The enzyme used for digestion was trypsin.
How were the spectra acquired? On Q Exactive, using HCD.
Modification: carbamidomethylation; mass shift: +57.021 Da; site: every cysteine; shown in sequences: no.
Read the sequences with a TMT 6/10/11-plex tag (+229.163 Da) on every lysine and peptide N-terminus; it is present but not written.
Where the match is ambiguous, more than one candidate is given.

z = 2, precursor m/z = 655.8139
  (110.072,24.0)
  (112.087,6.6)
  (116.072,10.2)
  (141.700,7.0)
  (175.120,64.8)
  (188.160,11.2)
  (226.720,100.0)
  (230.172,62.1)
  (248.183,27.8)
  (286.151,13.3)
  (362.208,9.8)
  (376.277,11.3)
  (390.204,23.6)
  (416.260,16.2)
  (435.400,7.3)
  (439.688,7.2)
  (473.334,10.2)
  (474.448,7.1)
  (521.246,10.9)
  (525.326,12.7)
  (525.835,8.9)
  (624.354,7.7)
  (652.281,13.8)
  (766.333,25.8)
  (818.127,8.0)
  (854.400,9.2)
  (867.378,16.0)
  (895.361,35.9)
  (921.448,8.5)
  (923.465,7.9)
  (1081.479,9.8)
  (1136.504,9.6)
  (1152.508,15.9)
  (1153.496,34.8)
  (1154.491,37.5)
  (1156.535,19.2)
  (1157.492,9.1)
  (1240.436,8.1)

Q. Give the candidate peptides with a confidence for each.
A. CMMNELQR 90%

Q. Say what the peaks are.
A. 112.087: Imm-R-17, 175.120: y1, 230.172: cleaved tag, 286.151: y2-17, 362.208: a1, 390.204: b1, 416.260: y3, 521.246: b2, 652.281: b3, 766.333: b4, 867.378: a5, 895.361: b5, 921.448: y7, 1136.504: b7

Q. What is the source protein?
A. Dynamin-related protein 3A (DRP3A, Q8S944), residues 477 to 484 (shared; other genes: 2).

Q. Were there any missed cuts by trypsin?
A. Missed cleavages: none.

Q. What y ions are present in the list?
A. y1, y3 and y7.